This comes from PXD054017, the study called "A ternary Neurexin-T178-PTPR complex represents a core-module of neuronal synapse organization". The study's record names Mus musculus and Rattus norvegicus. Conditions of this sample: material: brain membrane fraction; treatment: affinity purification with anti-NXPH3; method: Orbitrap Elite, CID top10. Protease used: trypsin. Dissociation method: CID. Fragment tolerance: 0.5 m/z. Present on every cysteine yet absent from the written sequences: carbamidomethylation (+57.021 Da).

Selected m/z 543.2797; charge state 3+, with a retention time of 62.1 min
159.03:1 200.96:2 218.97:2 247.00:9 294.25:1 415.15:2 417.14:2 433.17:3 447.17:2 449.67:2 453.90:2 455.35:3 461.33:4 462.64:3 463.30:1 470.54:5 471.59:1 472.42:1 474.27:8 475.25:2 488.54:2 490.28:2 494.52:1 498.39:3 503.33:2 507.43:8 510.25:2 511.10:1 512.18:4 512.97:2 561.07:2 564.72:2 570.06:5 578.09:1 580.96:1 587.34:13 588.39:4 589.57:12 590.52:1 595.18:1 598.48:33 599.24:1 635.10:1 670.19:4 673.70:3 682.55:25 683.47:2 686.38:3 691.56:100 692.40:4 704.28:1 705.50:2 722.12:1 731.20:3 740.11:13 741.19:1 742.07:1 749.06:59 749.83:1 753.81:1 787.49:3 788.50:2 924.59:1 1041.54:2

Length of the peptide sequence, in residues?
15 residues in total.

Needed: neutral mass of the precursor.
The calculation (m/z − 1.00728) × 3 returns 1626.817 Da.

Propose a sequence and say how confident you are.
MDWGTLHTVIGGVNK
Confidence in the match: 99%
Lower-ranked matches: none found

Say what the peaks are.
247.00 (b2) | 433.17 (b3) | 461.33 (y13+++) | 474.27 (y5) | 475.25 (y5 13C) | 570.06 (y11++) | 587.34 (y6) | 588.39 (y6 13C) | 589.57 (y12-H2O++) | 598.48 (y12++) | 682.55 (y13-H2O++) | 686.38 (y7) | 691.56 (y13++) | 740.11 (y14-H2O++) | 749.06 (y14++) | 787.49 (y8) | 788.50 (y8 13C)